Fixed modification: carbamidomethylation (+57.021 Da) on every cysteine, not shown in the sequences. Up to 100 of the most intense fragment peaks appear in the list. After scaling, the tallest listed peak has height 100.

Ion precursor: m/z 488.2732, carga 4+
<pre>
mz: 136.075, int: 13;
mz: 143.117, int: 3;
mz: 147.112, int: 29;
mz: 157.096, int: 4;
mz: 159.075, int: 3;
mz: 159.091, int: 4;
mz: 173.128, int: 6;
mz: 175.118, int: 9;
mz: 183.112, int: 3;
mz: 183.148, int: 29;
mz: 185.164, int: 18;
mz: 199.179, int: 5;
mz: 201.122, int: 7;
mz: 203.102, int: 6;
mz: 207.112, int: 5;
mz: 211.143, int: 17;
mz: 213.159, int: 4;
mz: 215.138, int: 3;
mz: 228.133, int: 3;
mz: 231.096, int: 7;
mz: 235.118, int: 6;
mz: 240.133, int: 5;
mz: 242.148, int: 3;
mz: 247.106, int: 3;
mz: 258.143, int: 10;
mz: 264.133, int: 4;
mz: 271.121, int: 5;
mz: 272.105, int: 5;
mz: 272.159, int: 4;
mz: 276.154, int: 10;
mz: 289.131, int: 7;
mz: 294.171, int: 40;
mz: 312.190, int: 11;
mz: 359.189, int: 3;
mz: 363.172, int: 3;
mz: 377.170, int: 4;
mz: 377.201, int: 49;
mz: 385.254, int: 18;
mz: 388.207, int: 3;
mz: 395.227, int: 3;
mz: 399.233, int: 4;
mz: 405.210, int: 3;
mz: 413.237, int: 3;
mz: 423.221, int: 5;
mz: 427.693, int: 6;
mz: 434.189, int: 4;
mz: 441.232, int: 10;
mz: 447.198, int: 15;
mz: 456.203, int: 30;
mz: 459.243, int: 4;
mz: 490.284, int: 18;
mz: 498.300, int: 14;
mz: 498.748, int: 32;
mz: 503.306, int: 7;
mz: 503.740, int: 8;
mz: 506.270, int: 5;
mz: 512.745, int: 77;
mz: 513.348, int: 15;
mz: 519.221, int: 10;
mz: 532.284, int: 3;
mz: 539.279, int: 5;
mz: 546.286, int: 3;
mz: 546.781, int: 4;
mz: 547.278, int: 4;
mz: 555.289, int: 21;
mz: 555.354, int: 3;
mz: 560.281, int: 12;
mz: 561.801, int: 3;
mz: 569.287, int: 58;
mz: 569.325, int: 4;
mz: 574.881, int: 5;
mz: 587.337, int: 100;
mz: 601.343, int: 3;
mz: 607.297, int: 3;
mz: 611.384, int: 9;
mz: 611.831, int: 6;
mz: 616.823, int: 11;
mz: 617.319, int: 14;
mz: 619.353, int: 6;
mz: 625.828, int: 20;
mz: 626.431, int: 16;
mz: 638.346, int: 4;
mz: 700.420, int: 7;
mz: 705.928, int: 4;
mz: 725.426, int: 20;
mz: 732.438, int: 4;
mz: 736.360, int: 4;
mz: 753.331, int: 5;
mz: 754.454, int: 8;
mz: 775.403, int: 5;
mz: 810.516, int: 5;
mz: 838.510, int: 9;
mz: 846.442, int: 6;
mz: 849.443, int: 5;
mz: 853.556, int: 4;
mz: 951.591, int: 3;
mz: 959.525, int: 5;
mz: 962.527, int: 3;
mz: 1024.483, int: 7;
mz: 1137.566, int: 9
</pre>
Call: CKTEPHTGLLLLPITEK, 0.99
Modifications: only the fixed ones
Elemental formula: C87H148N22O26S
Precursor error: -1.0 ppm
Matched intensity: 64%
Bond coverage: 13 of 16
Protein: Desmoplakin b (LOC115591463, A0A671W225)
Residues whose order the peaks leave open: C1-K2, T3-E4, P5-H6
Identified fragments:
y1+ 147.112
internal-TG 159.075
internal-LP-CO 183.148
internal-TE-CO 203.102
internal-LP 211.143
internal-IT 215.138
internal-TE 231.096
internal-PH 235.118
y2-H2O+ 258.143
b2-H2O+ 271.121
b2-NH3+ 272.105
internal-TGL 272.159
y2+ 276.154
b2+ 289.131
y5++ 294.171
internal-PIT 312.190
y3-H2O+ 359.189
b6++ 377.170
y3+ 377.201
b7++ 427.693
internal-PITE 441.232
b8-H2O++ 447.198
b8++ 456.203
y4+ 490.284
b9-H2O++ 503.740
internal-PHTGL 506.270
b9++ 512.745
b4+ 519.221
b10-H2O++ 560.281
b10++ 569.287
y5-H2O+ 569.325
y5+ 587.337
b11-H2O++ 616.823
b11-NH3++ 617.319
internal-PHTGLL 619.353
b11++ 625.828
y6+ 700.420
b6+ 753.331
b9+ 1024.483
b10+ 1137.566

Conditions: The sample originates from Sparus aurata. Conditions of this sample: material: skin mucus; treatment: hypoxia. Digestion protease: trypsin. Mass spectrometer used: Q Exactive.